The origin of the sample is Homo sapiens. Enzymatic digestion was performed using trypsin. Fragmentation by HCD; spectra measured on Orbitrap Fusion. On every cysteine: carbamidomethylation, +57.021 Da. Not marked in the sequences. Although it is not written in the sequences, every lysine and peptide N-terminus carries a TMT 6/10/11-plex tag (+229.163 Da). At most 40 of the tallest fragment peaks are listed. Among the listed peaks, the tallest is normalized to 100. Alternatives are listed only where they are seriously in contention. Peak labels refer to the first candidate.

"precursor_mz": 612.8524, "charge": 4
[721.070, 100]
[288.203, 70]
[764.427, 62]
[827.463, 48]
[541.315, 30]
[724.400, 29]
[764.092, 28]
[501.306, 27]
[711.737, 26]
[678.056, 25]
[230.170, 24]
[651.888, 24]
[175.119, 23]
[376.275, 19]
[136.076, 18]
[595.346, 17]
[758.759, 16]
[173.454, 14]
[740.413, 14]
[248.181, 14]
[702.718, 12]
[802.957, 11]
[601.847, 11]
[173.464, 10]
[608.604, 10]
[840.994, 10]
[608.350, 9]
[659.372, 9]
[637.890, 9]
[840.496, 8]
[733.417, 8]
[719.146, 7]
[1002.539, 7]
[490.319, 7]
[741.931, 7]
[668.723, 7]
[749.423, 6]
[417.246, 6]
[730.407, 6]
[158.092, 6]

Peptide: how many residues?
Residues: 17.

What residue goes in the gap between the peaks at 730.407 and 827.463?
Observed difference: 97.056. Matching residue: proline (P). Residue mass: 97.053.

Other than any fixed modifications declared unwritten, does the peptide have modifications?
Negative.

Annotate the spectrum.
| m/z | ion |
|---|---|
| 175.119 | y1+ |
| 288.203 | y2+ |
| 417.246 | y3+ |
| 659.372 | y5+ |
| 730.407 | y6+ |
| 827.463 | y7+ |
| 724.400 | y12++ |
| 702.718 | y16+++ |
| 501.306 | b5++ |
| 595.346 | b7++ |
| 651.888 | b8++ |
| 733.417 | b9++ |
| 541.315 | b10+++ |
| 678.056 | b14+++ |
| 721.070 | b15+++ |
| 758.759 | b16+++ |
| 158.092 | y1-NH3+ |
| 802.957 | b10-NH3++ |
| 608.350 | parent-H2O++++ |
| 136.076 | Y immonium |
| 230.170 | cleaved tag |
| 608.604 | parent-H2O++++ isotope |

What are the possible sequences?
LGEKDTSLYRPALEELR (0.99)

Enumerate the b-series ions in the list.
b5, b7, b8, b9, b10, b14, b15 and b16.